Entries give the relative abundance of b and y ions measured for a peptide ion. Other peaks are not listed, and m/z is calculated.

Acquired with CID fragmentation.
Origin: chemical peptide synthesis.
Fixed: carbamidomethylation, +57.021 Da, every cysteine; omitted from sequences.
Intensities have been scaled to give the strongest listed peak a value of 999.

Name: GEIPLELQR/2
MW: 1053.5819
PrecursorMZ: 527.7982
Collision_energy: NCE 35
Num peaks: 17
175.12 10 y1
187.07 60 b2
300.16 200 b3
303.18 30 y2
378.22 659 y6(2+)
397.21 30 b4
416.26 40 y3
434.77 270 y7(2+)
499.29 50 y8(2+)
510.29 100 b5
545.30 40 y4
639.33 30 b6
658.39 20 y5
752.42 30 b7
755.44 999 y6
868.53 30 y7
880.48 30 b8

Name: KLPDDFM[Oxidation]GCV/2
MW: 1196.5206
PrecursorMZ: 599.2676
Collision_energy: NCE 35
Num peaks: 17
242.19 190 b2
278.12 40 y2
335.14 70 y3
432.20 20 b7(2+)
454.27 110 b4
460.71 20 b8(2+)
482.17 230 y4
540.73 999 b9(2+)
569.29 110 b5
629.24 90 y5
716.36 90 b6
744.27 60 y6
859.30 30 y7
863.40 230 b7
920.42 80 b8
956.35 719 y8
1080.45 80 b9

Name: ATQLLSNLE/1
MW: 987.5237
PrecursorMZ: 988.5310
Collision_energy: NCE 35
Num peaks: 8
414.23 30 b4
527.32 130 b5
575.30 40 y5
614.35 60 b6
688.39 50 y6
728.39 100 b7
816.45 30 y7
841.48 999 b8

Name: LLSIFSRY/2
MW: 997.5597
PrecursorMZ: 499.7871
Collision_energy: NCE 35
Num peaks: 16
182.08 100 y1
227.18 340 b2
314.21 90 b3
338.18 40 y2
386.70 40 y6(2+)
409.25 300 b7(2+)
425.21 160 y3
427.29 130 b4
443.25 30 y7(2+)
572.28 490 y4
574.36 60 b5
661.39 10 b6
685.37 120 y5
772.40 999 y6
817.49 210 b7
885.48 20 y7

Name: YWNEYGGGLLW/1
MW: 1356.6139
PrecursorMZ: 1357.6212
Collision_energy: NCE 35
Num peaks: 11
593.24 30 b4
602.33 70 y6
756.30 60 b5
765.39 90 y7
813.32 40 b6
870.34 30 b7
894.44 30 y8
927.36 70 b8
1008.48 70 y9
1040.45 490 b9
1153.53 999 b10

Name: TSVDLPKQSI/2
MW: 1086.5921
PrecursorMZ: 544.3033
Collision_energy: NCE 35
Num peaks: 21
189.09 70 b2
219.13 100 y2
288.16 60 b3
343.22 20 y6(2+)
347.19 30 y3
400.73 20 y7(2+)
403.18 130 b4
435.24 20 b8(2+)
450.26 170 y8(2+)
475.29 40 y4
478.76 370 b9(2+)
493.78 90 y9(2+)
516.27 470 b5
572.34 999 y5
613.32 30 b6
685.42 170 y6
741.41 40 b7
800.45 400 y7
869.47 230 b8
899.52 220 y8
956.50 150 b9

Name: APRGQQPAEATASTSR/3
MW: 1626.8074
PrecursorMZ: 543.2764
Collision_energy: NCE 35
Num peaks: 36
169.10 20 b2
175.12 10 y1
255.64 20 b5(2+)
262.15 60 y2
311.66 110 y6(2+)
319.67 100 b6(2+)
325.20 10 b3
347.18 20 y7(2+)
363.20 240 y3
368.20 260 b7(2+)
403.72 919 b8(2+)
411.70 40 y8(2+)
447.22 10 y9(2+)
450.23 879 y4
468.24 989 b9(2+)
495.75 809 y10(2+)
503.76 729 b10(2+)
510.28 180 b5
521.27 609 y5
554.28 559 b11(2+)
559.78 20 y11(2+)
589.80 999 b12(2+)
622.32 659 y6
623.80 170 y12(2+)
633.32 390 b13(2+)
638.34 599 b6
683.84 90 b14(2+)
693.35 639 y7
727.36 40 b15(2+)
735.39 20 b7
806.43 140 b8
822.40 559 y8
893.43 60 y9
935.47 50 b9
990.49 110 y10
1006.51 30 b10

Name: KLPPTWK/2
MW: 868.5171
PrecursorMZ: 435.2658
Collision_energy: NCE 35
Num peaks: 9
147.11 10 y1
242.19 140 b2
314.68 90 y5(2+)
333.19 10 y2
371.22 30 y6(2+)
531.29 30 y4
628.35 999 y5
723.42 30 b6
741.43 240 y6

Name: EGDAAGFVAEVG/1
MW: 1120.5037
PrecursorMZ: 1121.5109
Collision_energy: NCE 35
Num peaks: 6
648.26 40 b7
678.35 10 y7
747.33 160 b8
818.37 120 b9
947.41 360 b10
1046.48 999 b11

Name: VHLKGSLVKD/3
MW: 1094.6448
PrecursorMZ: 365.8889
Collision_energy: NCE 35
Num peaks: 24
134.04 61 y1
237.13 366 b2
237.65 49 y4(2+)
239.66 24 b4(2+)
262.14 61 y2
268.17 12 b5(2+)
281.17 24 y5(2+)
309.68 61 y6(2+)
311.69 49 b6(2+)
350.22 134 b3
361.21 24 y3
373.72 37 y7(2+)
417.76 37 b8(2+)
430.27 999 y8(2+)
474.29 146 y4
478.31 37 b4
481.81 122 b9(2+)
498.80 439 y9(2+)
535.34 12 b5
561.32 37 y5
618.35 134 y6
735.45 24 b7
746.44 12 y7
834.52 37 b8